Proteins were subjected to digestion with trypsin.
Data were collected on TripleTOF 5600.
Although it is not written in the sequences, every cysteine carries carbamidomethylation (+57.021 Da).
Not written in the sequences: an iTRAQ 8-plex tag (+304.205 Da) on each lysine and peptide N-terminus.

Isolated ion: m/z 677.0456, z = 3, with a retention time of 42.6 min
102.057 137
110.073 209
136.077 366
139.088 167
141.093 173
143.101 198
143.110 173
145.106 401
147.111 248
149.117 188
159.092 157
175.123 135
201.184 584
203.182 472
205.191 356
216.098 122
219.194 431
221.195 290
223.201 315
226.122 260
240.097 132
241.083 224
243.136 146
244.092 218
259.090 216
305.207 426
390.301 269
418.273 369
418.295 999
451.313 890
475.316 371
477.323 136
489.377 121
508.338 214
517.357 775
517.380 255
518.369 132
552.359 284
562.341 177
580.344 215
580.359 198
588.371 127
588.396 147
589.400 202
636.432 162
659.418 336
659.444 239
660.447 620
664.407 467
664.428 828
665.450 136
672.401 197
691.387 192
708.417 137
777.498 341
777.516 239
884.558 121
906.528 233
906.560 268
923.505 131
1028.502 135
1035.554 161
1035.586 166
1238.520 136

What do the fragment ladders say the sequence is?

The precursor ion (m/z 677.0456, charge 3+) has a neutral mass of 2028.115 Da.

y ions, from the C-terminus, starting at water plus a proton (19.018):
y1 451.313: +432.295 = K(+304.21)
y2 580.359: +129.046 = E
y3 708.417: +128.058 = Q
y5 923.505: +215.088 = a gap consistent with N + T, or Q + S
Whole peptide (MH+) minus the last y ion: 1105.62 = residues left unassigned

b series, reading in from the N-terminus, initial value a proton (1.007):
b1 418.295: +417.288 = L/I with the terminal +304.21
b2 517.357: +99.062 = V
b3 664.428: +147.071 = F
b4 777.516: +113.088 = L/I
b5 906.560: +129.044 = E
b6 1035.586: +129.026 = E

Between the cleavages of b 1035.586 and y 923.505, by the precursor mass: 71.04 = A

These steps get as far as LVFLEEA[215.088]QEK, leaving the gaps open. L stands for leucine or isoleucine, which have the same mass.

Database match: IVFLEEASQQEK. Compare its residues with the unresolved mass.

The gap of 215.088 is SQ, calculated 215.091.
Its calculated mass is 2028.135 Da, and the precursor gives 2028.115.

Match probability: 0.99
Annotation: a1 at 390.301, b1 at 418.295, y1 at 451.313, a2 at 489.377, b2 at 517.357, y2-H2O at 562.341, y2 at 580.359, a3 at 636.432, b3 at 664.428, y3-NH3 at 691.387, y3 at 708.417, b4 at 777.516, b5 at 906.560, y5 at 923.505, b6 at 1035.586